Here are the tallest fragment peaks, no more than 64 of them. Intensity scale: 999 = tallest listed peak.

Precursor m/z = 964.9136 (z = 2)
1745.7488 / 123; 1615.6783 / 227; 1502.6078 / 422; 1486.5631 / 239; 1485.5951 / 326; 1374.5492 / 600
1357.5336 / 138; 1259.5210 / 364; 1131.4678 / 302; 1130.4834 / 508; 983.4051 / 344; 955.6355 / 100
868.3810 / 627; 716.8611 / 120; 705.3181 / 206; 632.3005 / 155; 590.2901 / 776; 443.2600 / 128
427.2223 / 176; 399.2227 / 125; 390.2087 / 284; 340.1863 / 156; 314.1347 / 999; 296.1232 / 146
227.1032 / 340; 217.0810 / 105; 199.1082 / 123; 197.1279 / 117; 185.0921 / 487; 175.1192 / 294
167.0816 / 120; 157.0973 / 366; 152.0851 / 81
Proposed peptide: SPELQDEFN[Deamidated]YN[Deamidated]AESQR (prob. 0.99)
Calculated mass: 1927.8072 Da | Share of listed intensity explained: 82% | Neutral mass: 1927.813 Da | Residues whose order the peaks leave open: S1-P2, A12-E13, S14-Q15
Peak annotations: 175.1192 = y1 +R, 390.2087 = y3 +SQ, 590.2901 = y5 +AE, 705.3181 = y6 +N[Deamidated], 868.3810 = y7 +Y, 983.4051 = y8 +N[Deamidated], 1130.4834 = y9 +F, 1259.5210 = y10 +E, 1374.5492 = y11 +D, 1502.6078 = y12 +Q, 1615.6783 = y13 +L, 185.0921 = b2 +SP, 314.1347 = b3 +E, 427.2223 = b4 +L, 1357.5336 = y11-NH3, 167.0816 = b2-H2O, 296.1232 = b3-H2O, 157.0973 = a2, 399.2227 = a4, 199.1082 = int(PE-CO), 217.0810 = int(ES), 227.1032 = int(PE), 340.1863 = int(PEL)

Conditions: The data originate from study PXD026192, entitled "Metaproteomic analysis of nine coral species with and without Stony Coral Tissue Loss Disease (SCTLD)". The sample: organism: Pseudodiploria clivosa; material: coral nubbin (tissue with skeleton). The digestion used trypsin. Measured on Orbitrap Fusion Lumos.